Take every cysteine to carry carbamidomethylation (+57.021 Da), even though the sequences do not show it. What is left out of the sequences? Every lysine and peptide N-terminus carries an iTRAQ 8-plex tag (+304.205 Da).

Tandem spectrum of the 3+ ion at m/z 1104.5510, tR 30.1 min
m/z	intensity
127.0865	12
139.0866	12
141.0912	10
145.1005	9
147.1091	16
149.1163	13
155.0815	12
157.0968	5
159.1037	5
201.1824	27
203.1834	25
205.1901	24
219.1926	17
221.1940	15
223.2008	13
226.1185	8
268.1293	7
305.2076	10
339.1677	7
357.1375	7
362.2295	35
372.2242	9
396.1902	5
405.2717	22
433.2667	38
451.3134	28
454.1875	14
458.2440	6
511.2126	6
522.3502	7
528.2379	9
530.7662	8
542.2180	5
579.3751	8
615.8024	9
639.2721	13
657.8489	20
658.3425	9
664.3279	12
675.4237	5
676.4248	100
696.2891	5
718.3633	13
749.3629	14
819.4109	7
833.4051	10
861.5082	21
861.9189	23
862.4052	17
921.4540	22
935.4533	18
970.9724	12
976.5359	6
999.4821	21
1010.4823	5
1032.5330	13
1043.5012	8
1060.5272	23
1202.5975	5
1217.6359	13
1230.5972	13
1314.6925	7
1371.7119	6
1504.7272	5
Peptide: GAP[Oxidation]GDRGEP[Oxidation]GPP[Oxidation]GPAGFAGPP[Oxidation]GADGQPGAK
Conf.: leaning
Annotation: internal GP-CO = 127.0865 | internal GP = 155.0815 | internal QP = 226.1185 | internal P[Oxidation]GP = 268.1293 | internal P[Oxidation]GPA = 339.1677 | internal AP[Oxidation]GD = 357.1375 | b1+ = 362.2295 | a2+ = 405.2717 | b2+ = 433.2667 | y1+ = 451.3134 | internal PP[Oxidation]GADG = 511.2126 | y2+ = 522.3502 | b8++ = 530.7662 | internal P[Oxidation]GADGQ = 542.2180 | y3+ = 579.3751 | b10++ = 615.8024 | y11++ = 657.8489 | b11++ = 664.3279 | y4+ = 676.4248 | b5+ = 718.3633 | b13++ = 749.3629 | b15++ = 833.4051 | y6+ = 861.5082 | b16++ = 861.9189 | b17++ = 935.4533 | b18++ = 970.9724 | y7+ = 976.5359 | b19++ = 999.4821 | y20-H2O++ = 1032.5330 | b8-NH3+ = 1043.5012 | b8+ = 1060.5272 | a10+ = 1202.5975 | y10+ = 1217.6359 | b10+ = 1230.5972 | y11+ = 1314.6925 | y12+ = 1371.7119

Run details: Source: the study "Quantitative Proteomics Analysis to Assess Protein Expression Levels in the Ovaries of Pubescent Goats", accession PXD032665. Species: Capra hircus. Sample conditions: strain: Anhui white goat; material: ovary; itraq mix: prepubertal and pubertal ovaries. Enzymatic digestion was performed using trypsin. Spectrometer: Q Exactive HF.